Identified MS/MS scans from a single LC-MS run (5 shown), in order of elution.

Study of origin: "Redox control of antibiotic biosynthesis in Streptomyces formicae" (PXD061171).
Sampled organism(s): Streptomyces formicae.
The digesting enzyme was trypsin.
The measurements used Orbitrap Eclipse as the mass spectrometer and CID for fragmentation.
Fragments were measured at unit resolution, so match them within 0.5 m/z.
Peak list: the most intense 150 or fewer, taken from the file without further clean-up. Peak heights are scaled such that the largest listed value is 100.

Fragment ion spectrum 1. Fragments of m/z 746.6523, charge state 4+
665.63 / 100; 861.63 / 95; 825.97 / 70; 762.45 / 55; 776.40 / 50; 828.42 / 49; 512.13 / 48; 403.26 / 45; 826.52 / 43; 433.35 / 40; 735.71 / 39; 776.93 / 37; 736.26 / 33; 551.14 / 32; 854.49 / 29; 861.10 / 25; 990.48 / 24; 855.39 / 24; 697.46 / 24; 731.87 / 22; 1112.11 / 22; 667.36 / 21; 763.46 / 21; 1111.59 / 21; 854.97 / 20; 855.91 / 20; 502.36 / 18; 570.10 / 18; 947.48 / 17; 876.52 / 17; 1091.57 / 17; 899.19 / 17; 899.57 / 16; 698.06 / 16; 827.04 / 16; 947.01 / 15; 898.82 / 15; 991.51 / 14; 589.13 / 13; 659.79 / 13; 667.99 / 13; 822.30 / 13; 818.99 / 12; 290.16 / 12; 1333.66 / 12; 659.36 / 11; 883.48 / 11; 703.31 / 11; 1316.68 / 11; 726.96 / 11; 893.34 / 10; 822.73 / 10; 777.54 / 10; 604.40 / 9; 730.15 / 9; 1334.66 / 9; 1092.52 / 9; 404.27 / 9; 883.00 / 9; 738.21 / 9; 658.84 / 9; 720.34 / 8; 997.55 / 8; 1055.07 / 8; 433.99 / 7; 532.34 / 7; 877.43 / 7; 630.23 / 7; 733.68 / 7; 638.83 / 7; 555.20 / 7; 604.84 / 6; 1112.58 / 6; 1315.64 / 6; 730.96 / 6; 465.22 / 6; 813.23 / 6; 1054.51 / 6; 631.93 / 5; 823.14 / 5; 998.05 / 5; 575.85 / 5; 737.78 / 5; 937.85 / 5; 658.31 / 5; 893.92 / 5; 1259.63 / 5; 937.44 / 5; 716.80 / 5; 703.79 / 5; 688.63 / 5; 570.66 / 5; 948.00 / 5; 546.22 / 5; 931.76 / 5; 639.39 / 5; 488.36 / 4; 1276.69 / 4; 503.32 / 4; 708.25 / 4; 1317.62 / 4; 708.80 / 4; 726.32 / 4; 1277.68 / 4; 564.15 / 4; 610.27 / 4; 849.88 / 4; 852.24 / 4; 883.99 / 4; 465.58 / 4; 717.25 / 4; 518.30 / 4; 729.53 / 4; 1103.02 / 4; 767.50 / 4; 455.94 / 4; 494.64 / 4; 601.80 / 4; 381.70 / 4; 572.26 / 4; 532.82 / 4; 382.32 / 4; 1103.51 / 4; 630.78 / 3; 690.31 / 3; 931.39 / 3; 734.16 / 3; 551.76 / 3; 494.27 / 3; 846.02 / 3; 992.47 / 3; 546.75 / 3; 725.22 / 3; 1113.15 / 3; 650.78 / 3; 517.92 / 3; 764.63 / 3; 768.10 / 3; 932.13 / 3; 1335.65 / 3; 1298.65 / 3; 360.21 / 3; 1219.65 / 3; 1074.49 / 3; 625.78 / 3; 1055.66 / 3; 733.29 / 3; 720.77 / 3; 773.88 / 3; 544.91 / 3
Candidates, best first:
1) [TMTpro]-GAK[TMTpro]PTSGWSAVGGQTNNPYVLDR 99%
Calculated mass: 2982.5809 Da | Bonds covered: 14 of 22 | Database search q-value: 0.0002 | Taxon: Streptomyces formicae | Residues whose order the peaks leave open: G1-A2, K3-G7, S9-A10, P18-Y19, D22-R23
Fragment matches: 290.16 y2 | 403.26 y3 | 404.27 y3 13C | 433.35 b2 | 502.36 y4 | 503.32 y4 13C | 604.40 b7^2 | 638.83 y11^2 | 667.36 y12^2 | 697.46 b8^2 | 762.45 y6 | 763.46 y6 13C | 776.40 b10^2 | 825.97 b11^2 | 854.49 b12^2 | 876.52 y7 | 877.43 y7 13C | 883.48 b13^2 | 947.01 b14^2 | 990.48 y8 | 991.51 y8 13C | 997.55 b15^2 | 1091.57 y9 | 1092.52 y9 13C | 1111.59 b17^2 | 1219.65 y10 | 1276.69 y11 | 1277.68 y11 13C | 1316.68 y12-NH3 | 1317.62 y12-NH3 13C | 1333.66 y12 | 1334.66 y12 13C

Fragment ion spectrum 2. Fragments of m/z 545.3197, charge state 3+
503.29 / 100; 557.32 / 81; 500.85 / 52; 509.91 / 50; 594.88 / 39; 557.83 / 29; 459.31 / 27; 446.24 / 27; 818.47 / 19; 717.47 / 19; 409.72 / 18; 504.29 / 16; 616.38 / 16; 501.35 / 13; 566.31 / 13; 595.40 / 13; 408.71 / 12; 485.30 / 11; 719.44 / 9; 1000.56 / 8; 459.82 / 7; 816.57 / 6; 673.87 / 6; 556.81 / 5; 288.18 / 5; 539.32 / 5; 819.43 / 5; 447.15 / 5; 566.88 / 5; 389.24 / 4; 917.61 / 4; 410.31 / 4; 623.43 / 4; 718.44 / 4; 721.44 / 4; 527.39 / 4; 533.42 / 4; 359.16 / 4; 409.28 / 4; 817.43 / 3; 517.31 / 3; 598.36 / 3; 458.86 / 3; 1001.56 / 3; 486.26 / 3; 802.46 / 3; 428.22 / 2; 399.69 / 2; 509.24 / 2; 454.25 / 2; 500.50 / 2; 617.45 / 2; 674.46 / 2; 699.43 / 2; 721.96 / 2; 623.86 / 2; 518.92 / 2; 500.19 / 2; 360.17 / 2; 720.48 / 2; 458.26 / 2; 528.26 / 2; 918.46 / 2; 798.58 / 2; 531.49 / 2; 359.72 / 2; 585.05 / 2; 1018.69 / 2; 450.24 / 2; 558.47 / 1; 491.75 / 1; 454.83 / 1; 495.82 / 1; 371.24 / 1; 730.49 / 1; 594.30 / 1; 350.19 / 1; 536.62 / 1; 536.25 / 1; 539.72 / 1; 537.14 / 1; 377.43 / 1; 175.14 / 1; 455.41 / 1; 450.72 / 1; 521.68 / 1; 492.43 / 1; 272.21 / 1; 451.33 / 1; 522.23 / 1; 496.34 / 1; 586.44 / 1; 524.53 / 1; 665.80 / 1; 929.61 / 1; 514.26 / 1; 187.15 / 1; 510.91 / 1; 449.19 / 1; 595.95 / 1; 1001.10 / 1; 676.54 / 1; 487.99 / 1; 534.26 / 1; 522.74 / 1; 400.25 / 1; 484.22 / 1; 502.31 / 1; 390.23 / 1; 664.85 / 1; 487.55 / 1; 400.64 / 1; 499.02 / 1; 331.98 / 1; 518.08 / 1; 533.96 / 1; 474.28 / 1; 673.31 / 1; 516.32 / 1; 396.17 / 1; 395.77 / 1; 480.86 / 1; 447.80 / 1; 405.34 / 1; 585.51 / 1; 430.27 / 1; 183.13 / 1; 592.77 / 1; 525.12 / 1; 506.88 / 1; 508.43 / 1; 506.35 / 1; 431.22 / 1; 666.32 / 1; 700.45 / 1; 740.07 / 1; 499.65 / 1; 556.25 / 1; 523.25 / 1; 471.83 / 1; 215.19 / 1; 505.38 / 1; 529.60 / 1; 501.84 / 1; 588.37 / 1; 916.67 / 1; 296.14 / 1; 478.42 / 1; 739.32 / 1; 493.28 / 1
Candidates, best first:
1) [TMTpro]-VEEGVVTLGGTIR 99%
Calculated mass: 1632.9371 Da | Bonds covered: 9 of 12 | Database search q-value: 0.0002 | Taxon: Streptomyces formicae | Residues whose order the peaks leave open: V1-E2, E3-G4, I12-R13
Fragment matches: 288.18 y2 | 359.16 y7^2 | 389.24 y3 | 390.23 y3 13C | 408.71 y8^2 | 409.72 b5^2 | 428.22 y4-H2O | 446.24 y4 | 447.15 y4 13C | 459.31 b6^2 | 485.30 y5-H2O | 500.85 b7-H2O^2 | 503.29 y5 | 504.29 y5 13C | 509.91 b7^2 | 533.42 b2 | 557.32 b8-H2O^2 | 566.31 b8^2 | 594.88 b9^2 | 598.36 y6-H2O | 616.38 y6 | 617.45 y6 13C | 623.43 b10^2 | 673.87 b11^2 | 699.43 y7-H2O | 700.45 y7-H2O 13C | 717.47 y7 | 718.44 y7 13C | 719.44 b4 | 720.48 b4 13C | 721.44 b12-H2O^2 | 816.57 y8 | 817.43 y8 13C | 818.47 b5 | 819.43 b5 13C | 917.61 b6 | 918.46 b6 13C | 1000.56 b7-H2O

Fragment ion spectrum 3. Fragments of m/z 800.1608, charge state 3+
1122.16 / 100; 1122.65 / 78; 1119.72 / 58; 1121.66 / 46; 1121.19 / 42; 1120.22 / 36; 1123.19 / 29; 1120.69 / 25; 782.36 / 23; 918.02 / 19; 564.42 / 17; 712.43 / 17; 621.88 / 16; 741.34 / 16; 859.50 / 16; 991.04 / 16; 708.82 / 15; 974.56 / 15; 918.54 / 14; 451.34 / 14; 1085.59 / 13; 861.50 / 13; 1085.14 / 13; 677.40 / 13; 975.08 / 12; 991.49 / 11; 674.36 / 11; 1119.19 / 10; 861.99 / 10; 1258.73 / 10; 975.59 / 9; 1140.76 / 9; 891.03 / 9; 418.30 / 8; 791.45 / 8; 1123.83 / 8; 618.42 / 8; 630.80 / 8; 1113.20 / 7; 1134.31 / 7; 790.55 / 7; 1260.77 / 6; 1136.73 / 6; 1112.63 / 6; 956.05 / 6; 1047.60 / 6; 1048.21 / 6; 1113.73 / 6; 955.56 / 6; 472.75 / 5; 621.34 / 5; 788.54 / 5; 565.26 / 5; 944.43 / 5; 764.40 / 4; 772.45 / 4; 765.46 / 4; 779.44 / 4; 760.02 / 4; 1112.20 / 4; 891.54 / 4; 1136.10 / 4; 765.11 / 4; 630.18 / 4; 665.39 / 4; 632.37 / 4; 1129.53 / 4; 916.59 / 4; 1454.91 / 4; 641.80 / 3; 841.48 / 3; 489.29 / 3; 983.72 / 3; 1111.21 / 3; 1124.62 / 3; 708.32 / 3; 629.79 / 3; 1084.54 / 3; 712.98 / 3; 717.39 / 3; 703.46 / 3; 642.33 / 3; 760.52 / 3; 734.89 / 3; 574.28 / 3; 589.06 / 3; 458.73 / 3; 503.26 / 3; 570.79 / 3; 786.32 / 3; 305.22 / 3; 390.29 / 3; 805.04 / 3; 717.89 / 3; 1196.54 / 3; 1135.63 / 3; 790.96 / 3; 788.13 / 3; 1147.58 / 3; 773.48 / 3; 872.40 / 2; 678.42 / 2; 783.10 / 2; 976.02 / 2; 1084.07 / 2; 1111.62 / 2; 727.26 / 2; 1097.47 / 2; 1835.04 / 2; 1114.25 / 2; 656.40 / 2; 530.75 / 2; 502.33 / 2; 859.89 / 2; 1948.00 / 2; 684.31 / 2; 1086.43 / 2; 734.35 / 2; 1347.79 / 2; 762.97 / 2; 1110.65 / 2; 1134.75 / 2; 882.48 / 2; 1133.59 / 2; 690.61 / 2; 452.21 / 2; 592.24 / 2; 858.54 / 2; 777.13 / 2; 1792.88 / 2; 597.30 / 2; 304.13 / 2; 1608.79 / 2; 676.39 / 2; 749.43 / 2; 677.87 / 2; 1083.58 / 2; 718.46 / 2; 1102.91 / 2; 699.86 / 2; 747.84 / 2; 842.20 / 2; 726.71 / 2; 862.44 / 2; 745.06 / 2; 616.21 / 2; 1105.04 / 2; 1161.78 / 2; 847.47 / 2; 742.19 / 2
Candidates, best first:
1) [TMTpro]-LAEVARPVPGEGQLLLK[TMTpro] 99%
Calculated mass: 2397.4605 Da | Bonds covered: 14 of 16 | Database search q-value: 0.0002 | Taxon: Streptomyces formicae | Residues whose order the peaks leave open: P7-V8, G10-E11
Fragment matches: 390.29 a1 | 418.30 b1 | 451.34 y1 | 452.21 y1 13C | 489.29 b2 | 564.42 y2 | 565.26 y2 13C | 570.79 b8^2 | 618.42 b3 | 677.40 y3 | 712.43 b11^2 | 717.39 b4 | 741.34 b12^2 | 788.54 b5 | 790.55 y4 | 805.04 b13^2 | 841.48 y13^2 | 861.50 b14^2 | 891.03 y14^2 | 918.02 b15^2 | 918.54 y5 | 944.43 b6 | 955.56 y15^2 | 974.56 b16^2 | 991.04 y16^2 | 1122.65 b8-H2O | 1140.76 b8 | 1161.78 y8 | 1258.73 y9 | 1454.91 y11 | 1835.04 b15 | 1948.00 b16

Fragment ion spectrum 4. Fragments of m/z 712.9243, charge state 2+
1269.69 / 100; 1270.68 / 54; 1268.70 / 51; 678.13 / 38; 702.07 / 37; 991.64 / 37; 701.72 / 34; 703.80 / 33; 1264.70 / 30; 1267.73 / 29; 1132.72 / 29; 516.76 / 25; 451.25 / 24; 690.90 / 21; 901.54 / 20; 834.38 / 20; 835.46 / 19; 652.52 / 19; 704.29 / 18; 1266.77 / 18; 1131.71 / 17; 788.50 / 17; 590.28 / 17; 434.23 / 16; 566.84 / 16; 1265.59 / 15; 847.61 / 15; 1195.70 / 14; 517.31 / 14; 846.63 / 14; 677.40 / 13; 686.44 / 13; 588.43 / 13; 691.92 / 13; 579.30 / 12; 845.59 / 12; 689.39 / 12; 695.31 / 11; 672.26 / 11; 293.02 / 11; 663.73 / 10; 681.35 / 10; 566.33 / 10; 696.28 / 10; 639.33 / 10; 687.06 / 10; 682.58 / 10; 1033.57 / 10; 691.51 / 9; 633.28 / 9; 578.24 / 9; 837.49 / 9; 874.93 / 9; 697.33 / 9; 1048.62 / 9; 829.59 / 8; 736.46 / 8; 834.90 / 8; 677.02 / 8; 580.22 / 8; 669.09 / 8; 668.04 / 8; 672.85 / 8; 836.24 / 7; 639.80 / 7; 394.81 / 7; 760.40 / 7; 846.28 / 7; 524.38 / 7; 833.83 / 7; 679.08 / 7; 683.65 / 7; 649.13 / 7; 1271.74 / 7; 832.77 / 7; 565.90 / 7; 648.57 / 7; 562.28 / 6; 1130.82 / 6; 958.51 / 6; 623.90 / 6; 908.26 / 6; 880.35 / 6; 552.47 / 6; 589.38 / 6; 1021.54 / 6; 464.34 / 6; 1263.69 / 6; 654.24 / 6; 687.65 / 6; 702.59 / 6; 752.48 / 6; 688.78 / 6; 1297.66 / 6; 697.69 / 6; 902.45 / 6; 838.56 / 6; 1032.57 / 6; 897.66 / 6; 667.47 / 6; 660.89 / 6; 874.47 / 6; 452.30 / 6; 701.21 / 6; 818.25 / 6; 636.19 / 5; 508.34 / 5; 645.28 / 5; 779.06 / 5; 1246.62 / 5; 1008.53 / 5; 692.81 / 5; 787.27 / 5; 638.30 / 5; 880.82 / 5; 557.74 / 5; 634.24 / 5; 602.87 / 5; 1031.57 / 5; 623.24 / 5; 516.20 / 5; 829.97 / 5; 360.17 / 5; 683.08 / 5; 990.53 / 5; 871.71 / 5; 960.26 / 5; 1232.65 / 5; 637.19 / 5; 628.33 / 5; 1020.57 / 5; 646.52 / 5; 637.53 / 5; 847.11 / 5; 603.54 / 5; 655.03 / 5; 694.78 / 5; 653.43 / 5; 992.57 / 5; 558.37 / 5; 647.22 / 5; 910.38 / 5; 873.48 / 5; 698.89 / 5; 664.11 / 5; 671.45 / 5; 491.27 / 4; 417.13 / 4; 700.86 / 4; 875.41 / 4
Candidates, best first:
1) [TMTpro]-EGVVVLFTTR 90%
Calculated mass: 1423.8360 Da | Bonds covered: 7 of 9 | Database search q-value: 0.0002 | Taxon: Streptomyces formicae | Residues whose order the peaks leave open: T8-R10
Fragment matches: 434.23 b1 | 491.27 b2 | 524.38 y4 | 562.28 a3 | 590.28 b3 | 671.45 b4-H2O | 689.39 b4 | 703.80 precursor-H2O^2 | 736.46 y6 | 788.50 b5 | 835.46 y7 | 901.54 b6 | 902.45 b6 13C | 991.64 y9 | 992.57 y9 13C | 1048.62 b7 | 1131.71 b8-H2O | 1232.65 b9-H2O

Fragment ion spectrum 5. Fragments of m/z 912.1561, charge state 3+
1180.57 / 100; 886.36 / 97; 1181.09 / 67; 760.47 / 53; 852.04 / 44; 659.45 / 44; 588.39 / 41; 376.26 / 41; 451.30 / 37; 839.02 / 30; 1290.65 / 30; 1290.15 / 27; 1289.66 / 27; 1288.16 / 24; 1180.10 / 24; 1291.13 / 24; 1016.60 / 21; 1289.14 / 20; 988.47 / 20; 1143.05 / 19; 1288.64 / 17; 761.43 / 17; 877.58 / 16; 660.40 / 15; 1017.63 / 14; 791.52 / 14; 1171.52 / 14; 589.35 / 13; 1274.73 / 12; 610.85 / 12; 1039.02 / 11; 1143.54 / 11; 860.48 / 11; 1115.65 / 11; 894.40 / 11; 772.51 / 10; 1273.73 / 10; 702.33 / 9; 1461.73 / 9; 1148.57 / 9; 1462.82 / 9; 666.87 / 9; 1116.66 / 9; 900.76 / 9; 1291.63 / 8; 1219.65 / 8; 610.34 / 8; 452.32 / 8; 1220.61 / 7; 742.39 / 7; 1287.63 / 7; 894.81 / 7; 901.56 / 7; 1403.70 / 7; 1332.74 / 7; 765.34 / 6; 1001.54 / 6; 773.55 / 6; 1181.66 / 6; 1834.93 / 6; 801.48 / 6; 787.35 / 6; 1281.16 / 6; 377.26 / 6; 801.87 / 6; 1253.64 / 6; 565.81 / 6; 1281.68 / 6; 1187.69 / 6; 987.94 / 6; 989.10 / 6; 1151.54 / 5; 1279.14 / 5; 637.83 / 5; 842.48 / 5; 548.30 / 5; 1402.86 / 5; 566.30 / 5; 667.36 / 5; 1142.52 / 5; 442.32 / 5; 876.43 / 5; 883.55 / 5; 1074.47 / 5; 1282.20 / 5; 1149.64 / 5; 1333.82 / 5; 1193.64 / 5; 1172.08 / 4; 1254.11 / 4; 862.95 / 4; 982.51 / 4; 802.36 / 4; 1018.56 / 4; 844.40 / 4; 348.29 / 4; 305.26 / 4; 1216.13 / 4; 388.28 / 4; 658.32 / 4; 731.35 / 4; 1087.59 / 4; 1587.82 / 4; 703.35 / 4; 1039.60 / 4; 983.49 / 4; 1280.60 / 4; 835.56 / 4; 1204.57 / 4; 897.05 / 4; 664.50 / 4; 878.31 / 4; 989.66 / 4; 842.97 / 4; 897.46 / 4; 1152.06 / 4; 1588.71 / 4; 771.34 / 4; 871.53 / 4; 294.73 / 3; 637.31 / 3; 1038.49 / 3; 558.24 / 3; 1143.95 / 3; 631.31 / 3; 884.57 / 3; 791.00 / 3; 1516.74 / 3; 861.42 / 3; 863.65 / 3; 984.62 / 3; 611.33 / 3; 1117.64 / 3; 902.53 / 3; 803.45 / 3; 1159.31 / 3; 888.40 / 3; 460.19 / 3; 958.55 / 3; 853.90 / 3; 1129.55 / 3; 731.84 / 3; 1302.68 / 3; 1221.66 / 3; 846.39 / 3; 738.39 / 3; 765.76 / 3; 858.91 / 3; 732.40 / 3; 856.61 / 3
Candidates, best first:
1) [TMTpro]-APGETPGSFALESAVDELAHK[TMTpro] 99%
Calculated mass: 2733.4471 Da | Bonds covered: 13 of 20 | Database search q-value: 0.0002 | Taxon: Streptomyces formicae | Residues whose order the peaks leave open: P2-T5, P6-S8, S13-A14, D16-E17
Fragment matches: 348.29 a1 | 376.26 b1 | 377.26 b1 13C | 451.30 y1 | 452.32 y1 13C | 588.39 y2 | 589.35 y2 13C | 610.34 b10^2 | 659.45 y3 | 660.40 y3 13C | 666.87 b11^2 | 702.33 y10^2 | 742.39 b5-H2O | 760.47 b5 | 761.43 b5 13C | 772.51 y4 | 773.55 y4 13C | 883.55 y5-H2O | 988.47 y16^2 | 1001.54 b8 | 1016.60 y6 | 1017.63 y6 13C | 1039.02 b18^2 or y17^2 | 1115.65 y7 | 1116.66 y7 13C | 1143.05 b20^2 | 1148.57 b9 | 1149.64 b9 13C | 1180.57 y20^2 | 1219.65 b10 | 1220.61 b10 13C | 1273.73 y9 | 1332.74 b11 | 1333.82 b11 13C | 1402.86 y10 | 1461.73 b12 | 1462.82 b12 13C